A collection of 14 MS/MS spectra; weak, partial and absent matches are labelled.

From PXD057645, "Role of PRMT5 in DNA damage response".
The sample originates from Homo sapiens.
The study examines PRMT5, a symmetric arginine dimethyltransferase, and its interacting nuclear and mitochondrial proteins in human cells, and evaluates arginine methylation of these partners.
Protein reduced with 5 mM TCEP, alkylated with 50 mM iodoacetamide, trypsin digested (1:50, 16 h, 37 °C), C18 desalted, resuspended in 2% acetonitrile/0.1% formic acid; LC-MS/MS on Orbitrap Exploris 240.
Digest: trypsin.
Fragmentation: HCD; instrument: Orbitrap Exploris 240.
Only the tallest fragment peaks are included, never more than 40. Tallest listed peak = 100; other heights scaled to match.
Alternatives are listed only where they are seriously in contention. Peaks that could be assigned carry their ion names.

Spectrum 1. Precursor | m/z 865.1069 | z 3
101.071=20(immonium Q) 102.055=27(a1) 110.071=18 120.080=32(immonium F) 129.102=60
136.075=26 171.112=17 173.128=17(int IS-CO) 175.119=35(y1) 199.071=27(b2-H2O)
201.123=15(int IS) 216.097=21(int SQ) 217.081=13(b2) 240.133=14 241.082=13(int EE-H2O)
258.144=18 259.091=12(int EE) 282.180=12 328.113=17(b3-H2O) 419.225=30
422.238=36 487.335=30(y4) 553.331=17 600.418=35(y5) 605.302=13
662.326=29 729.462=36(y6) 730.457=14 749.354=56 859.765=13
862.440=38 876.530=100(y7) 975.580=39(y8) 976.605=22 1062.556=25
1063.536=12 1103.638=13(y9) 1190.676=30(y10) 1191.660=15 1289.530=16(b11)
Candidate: ESEEENLNKSEISQVFEIALKR with an M+1 precursor
Match confidence: unlikely
Other candidates: ESEEENLN[Deamidated]KSEISQVFEIALKR (unlikely); ESEEEN[Deamidated]LNKSEISQVFEIALKR (unlikely); ESEEENLNKSEISQ[Deamidated]VFEIALKR (unlikely)

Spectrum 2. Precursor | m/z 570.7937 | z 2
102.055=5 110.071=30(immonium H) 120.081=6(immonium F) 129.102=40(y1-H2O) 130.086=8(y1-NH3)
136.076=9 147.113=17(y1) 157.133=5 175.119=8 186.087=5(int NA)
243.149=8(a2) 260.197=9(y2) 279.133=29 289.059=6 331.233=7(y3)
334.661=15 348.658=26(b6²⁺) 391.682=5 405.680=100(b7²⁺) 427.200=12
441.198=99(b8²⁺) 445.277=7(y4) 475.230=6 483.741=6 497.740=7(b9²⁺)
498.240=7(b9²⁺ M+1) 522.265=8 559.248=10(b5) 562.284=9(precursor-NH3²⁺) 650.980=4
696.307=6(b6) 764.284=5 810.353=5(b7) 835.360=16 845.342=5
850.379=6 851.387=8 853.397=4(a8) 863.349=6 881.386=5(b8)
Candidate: [Delta:H(2)C(2)]-PFSNSHNALK
Match confidence: likely

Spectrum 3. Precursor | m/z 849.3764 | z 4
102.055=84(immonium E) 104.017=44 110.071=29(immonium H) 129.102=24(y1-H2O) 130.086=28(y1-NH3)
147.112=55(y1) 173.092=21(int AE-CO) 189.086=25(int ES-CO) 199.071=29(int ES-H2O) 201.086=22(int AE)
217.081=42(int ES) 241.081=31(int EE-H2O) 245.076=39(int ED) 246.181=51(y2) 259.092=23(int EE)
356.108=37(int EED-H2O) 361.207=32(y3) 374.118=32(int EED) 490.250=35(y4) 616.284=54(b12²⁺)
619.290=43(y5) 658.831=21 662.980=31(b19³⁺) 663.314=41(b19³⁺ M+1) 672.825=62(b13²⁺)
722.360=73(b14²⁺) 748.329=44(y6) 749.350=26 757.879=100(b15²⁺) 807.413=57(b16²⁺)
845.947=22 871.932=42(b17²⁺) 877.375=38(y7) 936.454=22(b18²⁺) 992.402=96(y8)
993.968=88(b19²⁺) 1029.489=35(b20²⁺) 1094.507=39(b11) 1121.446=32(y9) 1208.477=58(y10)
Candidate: C[Propionamide]GSGPVHISGQHLVAVEEDAESEDEEEEDVK
Match confidence: likely

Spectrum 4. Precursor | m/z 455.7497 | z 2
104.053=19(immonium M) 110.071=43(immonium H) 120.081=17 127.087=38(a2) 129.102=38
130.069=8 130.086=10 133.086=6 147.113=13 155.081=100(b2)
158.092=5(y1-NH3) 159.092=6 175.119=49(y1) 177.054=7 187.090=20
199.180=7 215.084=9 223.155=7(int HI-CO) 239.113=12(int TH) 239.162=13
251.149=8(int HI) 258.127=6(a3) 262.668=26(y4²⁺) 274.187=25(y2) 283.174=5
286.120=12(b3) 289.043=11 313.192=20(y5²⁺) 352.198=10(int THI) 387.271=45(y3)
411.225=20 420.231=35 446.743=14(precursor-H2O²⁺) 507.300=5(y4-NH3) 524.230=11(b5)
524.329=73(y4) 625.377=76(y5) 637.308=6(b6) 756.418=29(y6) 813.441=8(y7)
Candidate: [Delta:H(2)C(2)]-AGMTHIVR
Match confidence: probable

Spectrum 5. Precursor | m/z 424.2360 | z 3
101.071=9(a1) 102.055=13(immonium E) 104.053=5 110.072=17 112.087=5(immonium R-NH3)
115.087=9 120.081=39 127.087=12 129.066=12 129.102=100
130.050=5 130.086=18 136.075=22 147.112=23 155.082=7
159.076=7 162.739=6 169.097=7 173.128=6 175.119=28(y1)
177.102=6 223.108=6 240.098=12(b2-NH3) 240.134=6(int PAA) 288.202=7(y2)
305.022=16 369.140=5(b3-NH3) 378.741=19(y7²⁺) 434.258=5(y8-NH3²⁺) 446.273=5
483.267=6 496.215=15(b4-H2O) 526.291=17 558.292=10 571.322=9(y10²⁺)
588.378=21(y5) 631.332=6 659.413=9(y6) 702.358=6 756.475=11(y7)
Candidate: QQEQPAATKIR with an M+1 precursor
Match confidence: confident
Molecular formula: C53H92N18O18

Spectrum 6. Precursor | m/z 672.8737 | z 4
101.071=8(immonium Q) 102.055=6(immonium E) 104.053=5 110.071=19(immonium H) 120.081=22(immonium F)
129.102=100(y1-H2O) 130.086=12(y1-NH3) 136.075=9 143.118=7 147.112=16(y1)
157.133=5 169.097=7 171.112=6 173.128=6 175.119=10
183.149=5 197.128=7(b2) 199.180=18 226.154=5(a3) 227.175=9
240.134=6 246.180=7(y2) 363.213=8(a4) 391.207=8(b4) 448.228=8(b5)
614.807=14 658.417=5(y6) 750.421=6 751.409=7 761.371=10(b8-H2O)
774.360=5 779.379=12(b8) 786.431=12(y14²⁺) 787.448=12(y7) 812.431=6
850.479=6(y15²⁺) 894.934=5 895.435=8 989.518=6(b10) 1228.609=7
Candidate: [Delta:H(2)C(2)]-LGGHGPSFPLKGITEQQKEGLEIVK
Match confidence: unlikely

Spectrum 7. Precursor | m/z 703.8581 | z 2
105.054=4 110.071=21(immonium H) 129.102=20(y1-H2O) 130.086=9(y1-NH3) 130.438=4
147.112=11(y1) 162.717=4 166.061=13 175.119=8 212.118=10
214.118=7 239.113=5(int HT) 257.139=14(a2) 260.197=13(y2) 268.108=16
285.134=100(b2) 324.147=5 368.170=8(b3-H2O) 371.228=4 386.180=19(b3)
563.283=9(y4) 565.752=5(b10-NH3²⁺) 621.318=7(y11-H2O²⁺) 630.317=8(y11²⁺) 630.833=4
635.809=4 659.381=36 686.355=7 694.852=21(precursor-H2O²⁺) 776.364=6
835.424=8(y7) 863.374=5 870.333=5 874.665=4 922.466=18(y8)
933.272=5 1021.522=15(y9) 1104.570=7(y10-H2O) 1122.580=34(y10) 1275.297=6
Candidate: FHTVSGSKC[Carbamidomethyl]E[Methyl]IK
Match confidence: probable
Molecular formula: C61H99N17O19S

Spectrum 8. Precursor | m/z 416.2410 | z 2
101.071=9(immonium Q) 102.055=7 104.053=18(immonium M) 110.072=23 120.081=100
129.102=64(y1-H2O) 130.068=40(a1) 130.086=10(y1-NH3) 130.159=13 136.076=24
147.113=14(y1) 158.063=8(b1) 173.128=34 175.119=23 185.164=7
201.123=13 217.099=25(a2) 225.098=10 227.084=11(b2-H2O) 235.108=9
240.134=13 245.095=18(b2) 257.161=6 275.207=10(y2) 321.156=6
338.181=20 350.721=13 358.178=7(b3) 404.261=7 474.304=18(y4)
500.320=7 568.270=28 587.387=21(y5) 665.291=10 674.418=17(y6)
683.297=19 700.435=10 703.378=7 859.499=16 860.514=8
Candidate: [Delta:H(2)C(2)]-MSLAQKK
Match confidence: likely

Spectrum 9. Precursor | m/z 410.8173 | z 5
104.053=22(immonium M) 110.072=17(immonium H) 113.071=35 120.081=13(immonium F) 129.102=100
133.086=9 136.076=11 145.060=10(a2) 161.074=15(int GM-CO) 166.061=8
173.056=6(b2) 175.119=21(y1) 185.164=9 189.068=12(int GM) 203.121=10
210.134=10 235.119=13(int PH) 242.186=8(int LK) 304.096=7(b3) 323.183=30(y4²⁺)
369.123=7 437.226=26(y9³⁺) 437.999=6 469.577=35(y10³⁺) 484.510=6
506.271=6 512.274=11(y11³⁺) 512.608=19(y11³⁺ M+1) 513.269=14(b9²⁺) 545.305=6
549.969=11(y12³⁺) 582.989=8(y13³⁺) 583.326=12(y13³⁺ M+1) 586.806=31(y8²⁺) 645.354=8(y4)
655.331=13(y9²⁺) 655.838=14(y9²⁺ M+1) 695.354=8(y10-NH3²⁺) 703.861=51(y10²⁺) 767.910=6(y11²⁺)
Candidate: N[Deamidated]GMVLKPHFHKDWQRR
Match confidence: probable
Molecular formula: C92H140N30O22S

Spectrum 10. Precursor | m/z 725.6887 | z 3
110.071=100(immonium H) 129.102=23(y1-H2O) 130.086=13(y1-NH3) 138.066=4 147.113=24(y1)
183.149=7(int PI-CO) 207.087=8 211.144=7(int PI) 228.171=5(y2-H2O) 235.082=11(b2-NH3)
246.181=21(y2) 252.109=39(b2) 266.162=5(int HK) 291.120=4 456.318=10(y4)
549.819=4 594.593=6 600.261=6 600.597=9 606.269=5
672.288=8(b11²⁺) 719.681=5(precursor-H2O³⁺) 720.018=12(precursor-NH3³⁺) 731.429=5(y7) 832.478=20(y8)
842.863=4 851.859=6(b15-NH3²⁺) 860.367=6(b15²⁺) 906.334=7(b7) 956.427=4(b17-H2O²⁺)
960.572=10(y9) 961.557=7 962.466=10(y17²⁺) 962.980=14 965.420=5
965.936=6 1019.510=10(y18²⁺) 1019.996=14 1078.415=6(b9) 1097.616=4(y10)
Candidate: HNSYTC[Propionamide]EATHKTSTSPIVK
Match confidence: likely

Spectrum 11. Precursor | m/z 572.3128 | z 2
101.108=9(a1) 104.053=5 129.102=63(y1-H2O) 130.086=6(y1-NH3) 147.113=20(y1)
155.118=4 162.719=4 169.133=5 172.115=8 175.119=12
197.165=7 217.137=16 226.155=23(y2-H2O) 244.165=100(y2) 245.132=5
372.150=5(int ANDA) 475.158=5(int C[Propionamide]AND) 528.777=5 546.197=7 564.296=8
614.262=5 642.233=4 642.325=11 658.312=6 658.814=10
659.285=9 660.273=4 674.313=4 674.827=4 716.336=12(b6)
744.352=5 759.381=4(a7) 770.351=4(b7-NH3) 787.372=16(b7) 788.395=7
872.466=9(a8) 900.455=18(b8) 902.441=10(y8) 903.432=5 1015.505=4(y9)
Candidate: KIC[Propionamide]ANDAIPK
Match confidence: likely

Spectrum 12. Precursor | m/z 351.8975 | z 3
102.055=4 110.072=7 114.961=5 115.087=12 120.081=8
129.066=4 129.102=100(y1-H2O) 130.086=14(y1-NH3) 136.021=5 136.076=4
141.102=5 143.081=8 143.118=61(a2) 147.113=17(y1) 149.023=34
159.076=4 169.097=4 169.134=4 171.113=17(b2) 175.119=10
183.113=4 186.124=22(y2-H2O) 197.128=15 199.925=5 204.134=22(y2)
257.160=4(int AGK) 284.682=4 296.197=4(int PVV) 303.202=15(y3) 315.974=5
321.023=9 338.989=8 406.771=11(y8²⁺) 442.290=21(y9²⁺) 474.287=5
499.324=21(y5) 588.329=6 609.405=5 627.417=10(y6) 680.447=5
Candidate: AVAGKKPVVGK
Match confidence: confident
Molecular formula: C48H88N14O12

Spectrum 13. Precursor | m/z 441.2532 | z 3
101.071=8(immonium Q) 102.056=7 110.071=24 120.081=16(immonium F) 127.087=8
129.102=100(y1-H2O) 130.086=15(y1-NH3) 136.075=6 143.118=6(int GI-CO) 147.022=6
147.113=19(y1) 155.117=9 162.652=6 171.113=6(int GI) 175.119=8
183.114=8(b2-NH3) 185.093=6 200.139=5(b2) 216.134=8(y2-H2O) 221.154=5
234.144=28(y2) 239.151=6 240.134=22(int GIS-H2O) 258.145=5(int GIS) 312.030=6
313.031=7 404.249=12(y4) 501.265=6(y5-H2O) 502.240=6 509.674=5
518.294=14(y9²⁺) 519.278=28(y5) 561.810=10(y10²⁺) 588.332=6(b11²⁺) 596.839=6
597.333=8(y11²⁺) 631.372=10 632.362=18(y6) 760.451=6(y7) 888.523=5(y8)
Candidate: KASFQKLN[Deamidated]GISK
Match confidence: confident
Molecular formula: C59H100N16O18

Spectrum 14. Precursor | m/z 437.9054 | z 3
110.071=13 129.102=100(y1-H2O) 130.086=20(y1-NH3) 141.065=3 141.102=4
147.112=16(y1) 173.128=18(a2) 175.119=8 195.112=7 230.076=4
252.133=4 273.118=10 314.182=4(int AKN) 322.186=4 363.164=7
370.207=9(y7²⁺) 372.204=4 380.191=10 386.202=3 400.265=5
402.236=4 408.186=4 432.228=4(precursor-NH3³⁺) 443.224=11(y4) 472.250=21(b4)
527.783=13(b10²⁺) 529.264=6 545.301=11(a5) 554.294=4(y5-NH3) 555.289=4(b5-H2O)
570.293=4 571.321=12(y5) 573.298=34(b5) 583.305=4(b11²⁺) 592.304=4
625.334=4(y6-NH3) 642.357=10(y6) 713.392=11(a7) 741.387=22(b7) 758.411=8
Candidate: SIRDTPAKNAQ[Ammonia-loss]K
Match confidence: possible
Other candidates: SIRDTPAKN[Ammonia-loss]AQK (unlikely)
The doubt is over which residue is modified.